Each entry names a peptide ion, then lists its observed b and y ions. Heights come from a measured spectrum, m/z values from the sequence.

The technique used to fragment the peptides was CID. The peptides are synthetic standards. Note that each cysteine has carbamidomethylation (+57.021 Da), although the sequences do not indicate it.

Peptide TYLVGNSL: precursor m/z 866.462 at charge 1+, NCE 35
265.118(115) <b2>
333.177(36) <y3>
378.202(382) <b3>
390.198(54) <y4>
477.271(477) <b4>
489.267(794) <y5>
534.292(163) <b5>
602.351(999) <y6>
648.335(377) <b6>
735.367(592) <b7>
765.414(14) <y7>

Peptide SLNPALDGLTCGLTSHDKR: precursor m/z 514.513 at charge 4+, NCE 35
140.085(1) <y3^3+>
175.119(5) <y1>
201.123(56) <b2>
214.782(2) <y5^3+>
248.465(1) <y6^3+>
278.154(2) <y4^2+>
286.159(4) <y7^3+>
303.214(21) <y2>
305.167(1) <y8^3+>
315.166(19) <b3>
321.670(1) <y5^2+>
358.510(9) <y9^3+>
372.193(5) <y6^2+>
392.193(22) <y10^3+>
412.219(9) <b4>
418.241(7) <y3>
428.735(8) <y7^2+>
429.887(12) <y11^3+>
448.894(20) <y12^3+>
457.246(38) <y8^2+>
483.256(42) <b5>
487.237(54) <y13^3+>
524.931(10) <y14^3+>
537.261(48) <y9^2+>
548.611(7) <y15^3+>
555.300(4) <y4>
580.961(367) <y16^3+>
587.785(105) <y10^2+>
596.340(14) <b6>
618.976(999) <y17^3+>
627.644(6) <b18^3+>
642.332(4) <y5>
644.327(22) <y11^2+>
656.670(11) <y18^3+>
672.838(36) <y12^2+>
711.367(8) <b7>
730.352(79) <y13^2+>
743.379(2) <y6>
768.389(26) <b8>
786.894(22) <y14^2+>
822.412(4) <y15^2+>
856.464(1) <y7>
881.473(6) <b9>
913.485(1) <y8>
982.520(1) <b10>
1287.647(1) <y11>

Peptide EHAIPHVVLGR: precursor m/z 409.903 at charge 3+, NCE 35
116.574(1) <y2^2+>
173.116(1) <y3^2+>
175.119(8) <y1>
222.650(15) <y4^2+>
232.140(52) <y2>
267.109(74) <b2>
272.184(51) <y5^2+>
274.645(1) <b5^2+>
338.146(16) <b3>
340.714(2) <y6^2+>
343.174(217) <b6^2+>
345.224(252) <y3>
392.709(100) <b7^2+>
442.243(36) <b8^2+>
444.293(782) <y4>
445.782(488) <y8^2+>
451.230(16) <b4>
481.301(999) <y9^2+>
498.785(15) <b9^2+>
527.296(6) <b10^2+>
543.361(604) <y5>
548.283(11) <b5>
549.830(7) <y10^2+>
680.420(25) <y6>
685.342(26) <b6>
777.473(45) <y7>
784.410(1) <b7>
883.478(1) <b8>
890.557(1) <y8>
961.594(1) <y9>

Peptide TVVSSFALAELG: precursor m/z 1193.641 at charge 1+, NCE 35
387.224(1) <b4>
474.256(1) <b5>
502.287(5) <y5>
573.324(12) <y6>
621.324(5) <b6>
692.361(26) <b7>
720.393(8) <y7>
805.445(107) <b8>
807.425(11) <y8>
876.483(127) <b9>
894.457(7) <y9>
993.525(10) <y10>
1005.525(579) <b10>
1092.594(1) <y11>
1118.609(999) <b11>

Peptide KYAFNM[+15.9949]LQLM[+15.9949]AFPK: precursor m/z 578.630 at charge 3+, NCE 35
182.105(1) <b3^2+>
196.121(6) <y3^2+>
244.166(429) <y2>
292.166(19) <b2>
305.157(27) <y5^2+>
312.661(33) <b5^2+>
361.699(211) <y6^2+>
363.203(66) <b3>
386.178(420) <b6^2+>
391.234(221) <y3>
425.728(99) <y7^2+>
442.720(205) <b7^2+>
462.271(175) <y4>
482.270(158) <y8^2+>
506.750(455) <b8^2+>
510.271(145) <b4>
555.788(87) <y9^2+>
563.292(348) <b9^2+>
609.307(330) <y5>
612.809(59) <y10^2+>
624.314(90) <b5>
636.809(155) <b10^2+>
672.328(424) <b11^2+>
686.344(143) <y11^2+>
722.391(822) <y6>
745.862(999) <b12^2+>
771.349(300) <b6>
794.389(138) <b13^2+>
803.394(121) <y13^2+>
850.449(576) <y7>
884.433(227) <b7>
963.533(81) <y8>
1012.492(70) <b8>
1125.576(17) <b9>
1343.649(2) <b11>
1442.717(4) <y12>

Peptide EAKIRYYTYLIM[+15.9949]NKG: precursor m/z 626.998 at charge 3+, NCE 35
201.087(11) <b2>
204.134(30) <y2>
233.110(13) <y4^2+>
289.652(59) <y5^2+>
318.177(112) <y3>
329.182(25) <b3>
346.194(86) <y6^2+>
381.219(28) <b6^2+>
427.726(126) <y7^2+>
442.266(35) <b4>
462.751(27) <b7^2+>
465.213(328) <y4>
478.250(66) <y8^2+>
513.274(75) <b8^2+>
559.781(31) <y9^2+>
578.297(999) <y5>
594.806(261) <b9^2+>
598.367(158) <b5>
641.313(18) <y10^2+>
651.348(110) <b10^2+>
691.381(590) <y6>
707.890(123) <b11^2+>
719.363(248) <y11^2+>
761.430(27) <b6>
775.905(224) <y12^2+>
781.408(148) <b12^2+>
838.429(115) <b13^2+>
839.953(170) <y13^2+>
854.444(380) <y7>
875.471(21) <y14^2+>
902.477(13) <b14^2+>
924.494(33) <b7>
955.492(246) <y8>
1025.542(33) <b8>
1118.555(21) <y9>
1188.605(8) <b9>
1281.618(4) <y10>
1301.689(5) <b10>

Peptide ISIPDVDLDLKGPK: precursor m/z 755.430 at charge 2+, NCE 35
244.166(8) <y2>
301.187(22) <y3>
314.207(8) <b3>
411.260(15) <b4>
429.282(13) <y4>
443.256(7) <y8^2+>
492.790(32) <y9^2+>
526.287(10) <b5>
542.366(39) <y5>
550.303(15) <y10^2+>
598.830(999) <y11^2+>
605.340(2) <b11^2+>
625.356(23) <b6>
655.372(172) <y12^2+>
657.393(42) <y6>
682.377(44) <b13^2+>
698.888(45) <y13^2+>
740.383(46) <b7>
770.477(51) <y7>
853.467(13) <b8>
885.504(69) <y8>
968.494(14) <b9>
984.572(38) <y9>
1081.578(17) <b10>
1099.599(23) <y10>
1196.652(303) <y11>
1209.672(26) <b11>
1266.694(10) <b12>
1309.736(11) <y12>
1363.747(16) <b13>
1396.768(1) <y13>

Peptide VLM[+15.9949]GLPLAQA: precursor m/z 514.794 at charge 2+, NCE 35
213.160(4) <b2>
218.114(19) <y2>
289.151(45) <y3>
360.195(34) <b3>
402.235(25) <y4>
417.217(42) <b4>
499.287(999) <y5>
530.301(867) <b5>
612.372(9) <y6>
627.353(9) <b6>
669.393(15) <y7>
740.438(124) <b7>
811.475(83) <b8>

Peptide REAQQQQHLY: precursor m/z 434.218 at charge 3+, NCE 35
179.098(1) <b3^2+>
182.081(174) <y1>
243.127(157) <b4^2+>
280.645(18) <y4^2+>
286.151(36) <b2>
295.165(40) <y2>
307.156(270) <b5^2+>
344.674(77) <y5^2+>
357.188(144) <b3>
371.186(351) <b6^2+>
408.704(115) <y6^2+>
435.215(1) <b7^2+>
472.733(9) <y7^2+>
485.247(315) <b4>
503.744(83) <b8^2+>
508.251(7) <y8^2+>
560.283(999) <y4>
560.286(999) <b9^2+>
613.305(65) <b5>
688.341(224) <y5>
741.364(12) <b6>
816.400(52) <y6>

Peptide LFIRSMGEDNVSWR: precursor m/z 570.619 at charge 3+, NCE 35
175.119(19) <y1>
181.103(7) <y2^2+>
261.160(164) <b2>
274.153(8) <y4^2+>
309.192(4) <b5^2+>
331.174(29) <y5^2+>
361.198(131) <y2>
374.244(44) <b3>
388.688(31) <y6^2+>
403.223(20) <b7^2+>
448.230(916) <y3>
453.209(52) <y7^2+>
467.744(102) <b8^2+>
481.720(45) <y8^2+>
525.258(194) <b9^2+>
530.345(61) <b4>
547.240(206) <y9^2+>
547.299(206) <y4>
582.279(207) <b10^2+>
590.756(15) <y10^2+>
617.377(57) <b5>
631.814(731) <b11^2+>
661.342(105) <y5>
668.807(107) <y11^2+>
675.330(67) <b12^2+>
725.349(999) <y12^2+>
748.417(129) <b6>
768.369(34) <b13^2+>
776.369(98) <y6>
798.883(161) <y13^2+>
805.439(33) <b7>
905.411(15) <y7>
934.482(68) <b8>
962.433(30) <y8>
1049.508(34) <b9>
1163.551(57) <b10>
1180.505(2) <y10>

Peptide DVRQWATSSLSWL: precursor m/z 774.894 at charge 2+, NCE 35
318.181(145) <y2>
371.204(62) <b3>
405.213(138) <y3>
429.217(13) <b7^2+>
499.262(69) <b4>
516.249(47) <b9^2+>
518.297(63) <y4>
572.791(28) <b10^2+>
605.329(89) <y5>
616.307(129) <b11^2+>
667.846(57) <y11^2+>
685.342(204) <b5>
692.361(241) <y6>
709.347(999) <b12^2+>
717.380(201) <y12^2+>
756.379(570) <b6>
793.409(165) <y7>
857.426(338) <b7>
864.446(114) <y8>
944.458(207) <b8>
1031.490(122) <b9>
1050.526(54) <y9>
1144.575(536) <b10>
1178.584(53) <y10>
1231.607(435) <b11>
1334.685(7) <y11>
1417.686(8) <b12>
1433.754(1) <y12>

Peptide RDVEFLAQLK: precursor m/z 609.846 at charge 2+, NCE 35
260.197(165) <y2>
272.135(71) <b2>
324.161(1) <b5^2+>
371.204(137) <b3>
380.703(93) <b6^2+>
388.255(61) <y3>
416.222(160) <b7^2+>
424.747(11) <y7^2+>
459.293(155) <y4>
480.251(34) <b8^2+>
500.246(187) <b4>
536.793(70) <b9^2+>
572.377(60) <y5>
647.315(247) <b5>
719.445(154) <y6>
760.399(571) <b6>
831.436(476) <b7>
848.488(62) <y7>
947.556(106) <y8>
959.495(999) <b8>
1062.583(60) <y9>
1072.579(519) <b9>

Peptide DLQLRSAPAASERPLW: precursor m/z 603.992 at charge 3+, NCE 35
205.097(82) <y1>
229.118(32) <b2>
286.171(1) <y4^2+>
313.685(6) <b5^2+>
318.181(10) <y2>
350.692(3) <y5^2+>
357.177(37) <b3>
357.201(37) <b6^2+>
392.719(172) <b7^2+>
394.208(76) <y6^2+>
415.234(180) <y3>
429.727(102) <y7^2+>
441.246(124) <b8^2+>
465.246(4) <y8^2+>
470.261(19) <b4>
512.283(880) <b10^2+>
513.772(999) <y9^2+>
549.291(45) <y10^2+>
555.799(381) <b11^2+>
571.335(171) <y4>
620.320(67) <b12^2+>
626.362(44) <b5>
670.857(69) <y12^2+>
698.371(448) <b13^2+>
700.378(386) <y5>
713.394(42) <b6>
727.399(177) <y13^2+>
746.897(34) <b14^2+>
784.431(620) <b7>
787.410(581) <y6>
791.428(168) <y14^2+>
803.439(527) <b15^2+>
858.447(169) <y7>
881.484(3) <b8>
929.484(52) <y8>
952.521(88) <b9>
1023.558(46) <b10>
1026.537(154) <y9>
1097.574(1) <y10>
1110.590(5) <b11>
1184.606(1) <y11>
1239.633(1) <b12>
1453.791(1) <y13>